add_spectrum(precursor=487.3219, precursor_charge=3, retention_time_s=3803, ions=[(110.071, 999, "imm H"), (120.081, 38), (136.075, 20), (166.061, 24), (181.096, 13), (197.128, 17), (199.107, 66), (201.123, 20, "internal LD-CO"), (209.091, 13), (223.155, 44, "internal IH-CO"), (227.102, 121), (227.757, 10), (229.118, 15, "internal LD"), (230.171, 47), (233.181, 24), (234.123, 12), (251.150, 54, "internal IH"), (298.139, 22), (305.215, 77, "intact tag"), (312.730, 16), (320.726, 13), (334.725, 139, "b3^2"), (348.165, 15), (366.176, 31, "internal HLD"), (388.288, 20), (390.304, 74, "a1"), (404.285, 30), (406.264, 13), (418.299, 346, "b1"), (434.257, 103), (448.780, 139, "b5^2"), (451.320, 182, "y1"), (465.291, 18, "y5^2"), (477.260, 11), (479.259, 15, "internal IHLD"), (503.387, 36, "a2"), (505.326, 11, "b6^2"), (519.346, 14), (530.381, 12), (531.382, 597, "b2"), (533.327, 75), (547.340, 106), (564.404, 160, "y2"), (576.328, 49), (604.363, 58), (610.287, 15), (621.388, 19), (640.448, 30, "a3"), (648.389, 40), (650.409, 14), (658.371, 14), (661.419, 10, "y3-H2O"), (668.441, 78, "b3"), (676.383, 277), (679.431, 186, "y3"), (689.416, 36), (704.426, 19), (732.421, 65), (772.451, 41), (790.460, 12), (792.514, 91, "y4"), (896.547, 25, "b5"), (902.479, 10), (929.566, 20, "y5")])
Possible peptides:
1. (+304.21)-IIHLDLK(+304.21) | 0.45
2. (+304.21)-LLHLDLK(+304.21) | 0.25
3. (+304.21)-ILHLDLK(+304.21) | 0.25
Leucine and isoleucine cannot be told apart here.
Observed mass: 1458.944 Da

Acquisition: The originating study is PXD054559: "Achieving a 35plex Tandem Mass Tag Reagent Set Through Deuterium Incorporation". Derived from Homo sapiens. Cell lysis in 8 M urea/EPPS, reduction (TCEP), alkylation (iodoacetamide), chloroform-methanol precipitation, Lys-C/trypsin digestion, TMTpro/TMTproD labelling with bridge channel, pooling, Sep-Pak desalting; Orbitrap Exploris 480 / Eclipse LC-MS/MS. Recorded for this sample: material: cells. Protein digestion was performed with trypsin. Method used for fragmentation: HCD.